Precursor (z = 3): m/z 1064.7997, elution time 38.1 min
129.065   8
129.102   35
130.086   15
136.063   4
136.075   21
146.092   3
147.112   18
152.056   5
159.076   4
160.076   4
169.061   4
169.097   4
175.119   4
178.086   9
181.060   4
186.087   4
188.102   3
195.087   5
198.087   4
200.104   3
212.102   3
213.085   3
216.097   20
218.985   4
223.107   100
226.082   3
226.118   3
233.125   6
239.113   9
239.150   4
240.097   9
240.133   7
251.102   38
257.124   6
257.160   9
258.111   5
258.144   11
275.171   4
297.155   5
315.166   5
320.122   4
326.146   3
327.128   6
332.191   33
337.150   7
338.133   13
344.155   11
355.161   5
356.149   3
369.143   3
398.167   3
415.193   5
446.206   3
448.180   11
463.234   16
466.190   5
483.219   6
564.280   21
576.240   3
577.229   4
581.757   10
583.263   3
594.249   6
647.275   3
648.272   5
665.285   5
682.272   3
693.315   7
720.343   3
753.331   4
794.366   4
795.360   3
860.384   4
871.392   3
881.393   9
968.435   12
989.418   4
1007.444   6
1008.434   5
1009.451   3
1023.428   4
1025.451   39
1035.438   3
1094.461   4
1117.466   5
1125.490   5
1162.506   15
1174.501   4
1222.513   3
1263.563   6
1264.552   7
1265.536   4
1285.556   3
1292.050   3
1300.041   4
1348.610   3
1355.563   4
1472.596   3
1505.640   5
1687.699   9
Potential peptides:
- SYSQQAYDSVRGETDNQTHGSSTETMGQK 99%
Chemical formula: C128H198N40O54S | Monoisotopic mass: 3191.3698 Da | Matched intensity: 76% | Bond coverage: 20 of 28 | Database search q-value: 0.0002 | Measured neutral mass: 3191.377 Da
Peak assignments: 147.11: y1 +K, 275.17: y2 +Q, 332.19: y3 +G, 463.23: y4 +M, 564.28: y5 +T, 693.32: y6 +E, 794.37: y7 +T, 881.39: y8 +S, 968.44: y9 +S, 1025.45: y10 +G, 1162.51: y11 +H, 581.76: y11^2+, 1263.56: y12 +T, 1505.64: y14 +NQ, 753.33: y14^2+, 1125.49: y21^2+, 1264.55: y23^2+ +YD, 1300.04: y24^2+ +A, 251.10: b2 +SY, 338.13: b3 +S, 466.19: b4 +Q, 594.25: b5 +Q, 665.29: b6 +A, 1285.56: b11, 1687.70: b15, 129.10: y1-H2O, 130.09: y1-NH3, 257.16: y2-H2O, 258.14: y2-NH3, 315.17: y3-NH3, 446.21: y4-NH3, 1007.44: y10-H2O, 1008.43: y10-NH3, 1023.43: y19-H2O^2+, 1174.50: y22-NH3^2+, 1355.56: y25-NH3^2+, 320.12: b3-H2O, 448.18: b4-H2O, 576.24: b5-H2O, 577.23: b5-NH3, 647.28: b6-H2O, 648.27: b6-NH3, 223.11: a2, 186.09: int(GQ), 188.10: int(SQ-CO), 195.09: int(HG), 198.09: int(SQ-H2O), 200.10: int(QA), 216.10: int(SQ), 239.11: int(TH), 257.12: int(QQ), 326.15: int(SQQ-H2O), 344.16: int(SQQ), 415.19: int(SQQA), 136.08: immonium Y

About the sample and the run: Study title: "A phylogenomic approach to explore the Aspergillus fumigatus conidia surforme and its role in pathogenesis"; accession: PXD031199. Recorded for this sample: material: conidial surface peptides (trypsin shaving); medium: potato dextrose agar. Cleaved with trypsin. The mass spectrometer used for acquisition was Q Exactive HF.